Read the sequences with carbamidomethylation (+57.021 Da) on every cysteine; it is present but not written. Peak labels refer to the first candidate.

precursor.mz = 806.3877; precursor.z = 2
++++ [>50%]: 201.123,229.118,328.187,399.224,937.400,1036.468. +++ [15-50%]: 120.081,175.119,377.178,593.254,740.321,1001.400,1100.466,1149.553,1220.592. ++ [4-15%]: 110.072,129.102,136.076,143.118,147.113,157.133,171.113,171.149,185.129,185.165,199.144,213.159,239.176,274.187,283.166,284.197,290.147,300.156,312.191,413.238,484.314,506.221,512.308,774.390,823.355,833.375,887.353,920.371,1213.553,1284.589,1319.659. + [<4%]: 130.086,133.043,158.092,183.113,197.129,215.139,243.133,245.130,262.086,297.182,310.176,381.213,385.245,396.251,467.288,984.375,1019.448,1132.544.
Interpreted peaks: 175.119 is y1, 290.147 is y2, 377.178 is y3, 506.221 is y4, 593.254 is y5, 740.321 is y6, 887.353 is y7, 1001.400 is y8, 1100.466 is y9, 1213.553 is y10, 1284.589 is y11, 229.118 is b2, 328.187 is b3, 399.224 is b4, 512.308 is b5, 158.092 is y1-NH3, 823.355 is y7-CH4SO, 937.400 is y8-CH4SO, 984.375 is y8-NH3, 1036.468 is y9-CH4SO, 1149.553 is y10-CH4SO, 1220.592 is y11-CH4SO, 1319.659 is y12-CH4SO, 310.176 is b3-H2O, 381.213 is b4-H2O, 201.123 is a2, 484.314 is a5, 774.390 is precursor-CH4SO 2+, 143.118 is VA-CO internal, 157.133 is AL-CO internal, 171.113 is VA internal, 185.129 is AL internal, 185.165 is LV-CO internal, 213.159 is LV internal, 262.086 is NM[+15.9949] internal, 284.197 is LVA internal, 120.081 is immonium F
Match: DLVALVNM[+15.9949]FSESDR
P(correct): 99%
Modifications: oxidation on M8
Elemental formula: C68H110N18O25S
Precursor mass error: -0.1 ppm
Backbone bonds with an ion: 12 of 13
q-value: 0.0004
Observed mass: 1610.761 Da

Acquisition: Species in the dataset: Spodoptera frugiperda and Trichoplusia ni. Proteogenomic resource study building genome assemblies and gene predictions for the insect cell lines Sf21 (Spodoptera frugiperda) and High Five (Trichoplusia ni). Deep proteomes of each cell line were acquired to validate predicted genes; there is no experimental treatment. The sample: strain: Sf21; material: cells; extract: tryptic peptides, high pH reversed-phase prefractionated; method: MaxQuant Andromeda peak list, HCD FTMS. The digestion used trypsin. Peaks come from MaxQuant's processed lists, in which most multiply charged fragments are given as 1+.